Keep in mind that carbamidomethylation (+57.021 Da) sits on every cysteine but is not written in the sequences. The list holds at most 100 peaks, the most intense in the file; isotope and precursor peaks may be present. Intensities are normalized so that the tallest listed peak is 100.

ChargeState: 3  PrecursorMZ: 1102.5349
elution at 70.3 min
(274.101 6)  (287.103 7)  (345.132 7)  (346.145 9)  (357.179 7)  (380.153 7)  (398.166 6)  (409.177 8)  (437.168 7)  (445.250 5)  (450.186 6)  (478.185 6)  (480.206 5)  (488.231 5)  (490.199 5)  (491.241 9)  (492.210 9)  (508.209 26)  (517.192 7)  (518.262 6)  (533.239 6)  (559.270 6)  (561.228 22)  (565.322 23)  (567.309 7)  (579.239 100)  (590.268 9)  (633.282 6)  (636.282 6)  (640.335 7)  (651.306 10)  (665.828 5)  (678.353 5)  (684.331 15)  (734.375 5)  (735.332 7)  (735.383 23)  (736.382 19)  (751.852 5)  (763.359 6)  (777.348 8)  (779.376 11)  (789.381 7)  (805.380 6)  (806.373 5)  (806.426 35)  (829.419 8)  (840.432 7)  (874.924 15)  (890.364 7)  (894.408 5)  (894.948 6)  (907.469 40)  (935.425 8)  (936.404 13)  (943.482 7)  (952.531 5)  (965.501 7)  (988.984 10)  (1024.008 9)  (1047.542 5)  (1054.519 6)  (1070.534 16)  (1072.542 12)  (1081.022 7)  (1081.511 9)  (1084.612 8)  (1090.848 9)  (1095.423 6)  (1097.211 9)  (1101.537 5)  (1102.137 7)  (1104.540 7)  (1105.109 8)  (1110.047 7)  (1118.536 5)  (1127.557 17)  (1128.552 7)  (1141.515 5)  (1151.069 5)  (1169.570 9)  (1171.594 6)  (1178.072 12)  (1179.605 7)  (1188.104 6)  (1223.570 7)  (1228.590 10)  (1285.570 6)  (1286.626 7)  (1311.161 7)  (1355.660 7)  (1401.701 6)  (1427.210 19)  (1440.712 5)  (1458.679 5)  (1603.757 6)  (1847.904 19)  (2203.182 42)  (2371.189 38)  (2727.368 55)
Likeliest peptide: GTDYAAPTGTPISTTASGVVETTGYTAGNGNFVK 90%
Molecular formula: C143H221N37O53 | Matched intensity: 46% | Backbone bonds with an ion: 16 of 33 | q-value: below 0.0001
Peak assignments:
* 274.101 = b3
* 357.179 = internal PTGT
* 437.168 = b4
* 490.199 = b5-H2O
* 508.209 = b5
* 561.228 = b6-H2O
* 579.239 = b6
* 678.353 = y6
* 735.383 = y7
* 736.382 = y7 iso1
* 777.348 = b8
* 779.376 = y15++
* 789.381 = y8-NH3
* 806.426 = y8
* 907.469 = y9
* 935.425 = b10
* 1070.534 = y10
* 1081.022 = y22++
* 1127.557 = y11
* 1128.552 = y11 iso1
* 1228.590 = y12
* 1355.660 = y28-NH3++
* 1458.679 = y14
* 1847.904 = b20
* 2371.189 = y24
* 2727.368 = y28

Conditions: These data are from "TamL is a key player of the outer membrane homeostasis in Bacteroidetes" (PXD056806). The sample analysed here came from Flavobacterium johnsoniae. Sample details: medium: CYE medium. Protein digestion was performed with trypsin. These spectra were measured on timsTOF Pro.